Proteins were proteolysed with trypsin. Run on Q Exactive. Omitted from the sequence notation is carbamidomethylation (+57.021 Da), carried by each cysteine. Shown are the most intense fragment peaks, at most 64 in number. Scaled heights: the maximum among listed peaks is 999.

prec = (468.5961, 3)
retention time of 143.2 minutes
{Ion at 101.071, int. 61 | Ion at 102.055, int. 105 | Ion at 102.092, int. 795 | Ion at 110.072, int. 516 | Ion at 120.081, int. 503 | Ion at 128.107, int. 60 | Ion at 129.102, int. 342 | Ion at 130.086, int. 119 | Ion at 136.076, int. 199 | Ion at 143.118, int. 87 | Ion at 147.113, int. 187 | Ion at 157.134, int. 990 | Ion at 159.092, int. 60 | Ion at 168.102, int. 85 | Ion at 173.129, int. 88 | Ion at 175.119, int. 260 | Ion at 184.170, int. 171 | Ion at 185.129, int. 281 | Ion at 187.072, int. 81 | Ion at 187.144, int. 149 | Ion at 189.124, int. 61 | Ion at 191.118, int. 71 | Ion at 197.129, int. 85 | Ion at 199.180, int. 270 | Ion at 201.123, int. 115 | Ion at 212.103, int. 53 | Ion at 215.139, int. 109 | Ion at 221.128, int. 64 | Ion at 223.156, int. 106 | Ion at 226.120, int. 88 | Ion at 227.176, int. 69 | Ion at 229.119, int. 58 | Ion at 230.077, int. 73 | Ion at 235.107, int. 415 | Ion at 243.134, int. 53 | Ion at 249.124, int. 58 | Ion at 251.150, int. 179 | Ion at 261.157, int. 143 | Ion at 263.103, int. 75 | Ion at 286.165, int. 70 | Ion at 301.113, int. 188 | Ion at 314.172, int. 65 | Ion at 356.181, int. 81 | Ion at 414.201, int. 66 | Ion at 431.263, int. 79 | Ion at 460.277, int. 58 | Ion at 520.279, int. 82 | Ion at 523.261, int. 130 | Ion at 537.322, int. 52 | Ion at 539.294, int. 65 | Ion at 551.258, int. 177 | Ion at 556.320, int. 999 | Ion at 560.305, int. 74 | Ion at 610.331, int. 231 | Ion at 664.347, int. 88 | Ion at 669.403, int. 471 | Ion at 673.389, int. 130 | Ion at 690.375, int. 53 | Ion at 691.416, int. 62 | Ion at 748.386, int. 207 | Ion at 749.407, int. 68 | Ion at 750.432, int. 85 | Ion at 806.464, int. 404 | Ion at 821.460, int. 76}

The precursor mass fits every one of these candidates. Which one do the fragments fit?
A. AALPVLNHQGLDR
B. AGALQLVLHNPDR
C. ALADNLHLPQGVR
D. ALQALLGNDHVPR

Candidate C: ALADNLHLPQGVR.

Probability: 99%
Assigned peaks:
  101.071 imm(Q)
  110.072 imm(H)
  157.134 a2
  175.119 y1
  185.129 b2
  301.113 int(ADN)
  414.201 int(LADN)
  460.277 y8 2+
  539.294 y5-NH3
  556.320 y5
  610.331 y11 2+
  669.403 y6
  806.464 y7